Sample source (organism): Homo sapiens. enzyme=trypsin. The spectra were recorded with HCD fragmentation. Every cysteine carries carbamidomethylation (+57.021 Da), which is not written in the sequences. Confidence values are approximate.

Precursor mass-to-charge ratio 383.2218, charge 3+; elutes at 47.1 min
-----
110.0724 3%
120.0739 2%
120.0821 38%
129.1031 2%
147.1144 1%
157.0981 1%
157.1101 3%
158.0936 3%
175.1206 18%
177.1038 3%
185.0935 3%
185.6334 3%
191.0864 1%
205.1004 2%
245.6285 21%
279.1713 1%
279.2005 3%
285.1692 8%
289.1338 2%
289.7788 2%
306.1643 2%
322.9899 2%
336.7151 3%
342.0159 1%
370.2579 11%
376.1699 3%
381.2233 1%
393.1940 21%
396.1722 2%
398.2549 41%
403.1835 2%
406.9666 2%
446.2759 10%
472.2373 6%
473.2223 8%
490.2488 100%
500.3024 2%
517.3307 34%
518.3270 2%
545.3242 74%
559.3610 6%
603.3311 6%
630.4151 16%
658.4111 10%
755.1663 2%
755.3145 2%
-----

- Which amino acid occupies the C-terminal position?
  Arginine, i.e. R.

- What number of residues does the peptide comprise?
  Residue count: 9.

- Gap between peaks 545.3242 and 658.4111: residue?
  Gap: 113.0869 | Match: leucine or isoleucine (L/I) | Residue mass: 113.0841

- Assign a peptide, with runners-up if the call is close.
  {"RQLFLPSMR": "confident, 99%"}

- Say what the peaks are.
  y1+ +R = 175.1206, y2+ +M = 306.1643, y3+ +S = 393.1940, y4+ +P = 490.2488, y4++ = 245.6285, y5+ +L = 603.3311, b2+ +RQ = 285.1692, b3+ +L = 398.2549, b4+ +F = 545.3242, b5+ +L = 658.4111, y1-H2O+ = 157.1101, y1-NH3+ = 158.0936, y2-NH3+ = 289.1338, y3-NH3+ = 376.1699, y4-H2O+ = 472.2373, y4-NH3+ = 473.2223, b3-NH3+ = 381.2233, a3+ = 370.2579, a4+ = 517.3307, a5+ = 630.4151, PS-CO internal = 157.0981, PS internal = 185.0935, immonium F = 120.0821

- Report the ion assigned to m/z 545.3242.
  Peak at m/z 545.3242, assigned b4+: the first 4 residues (RQLF), charge 1+.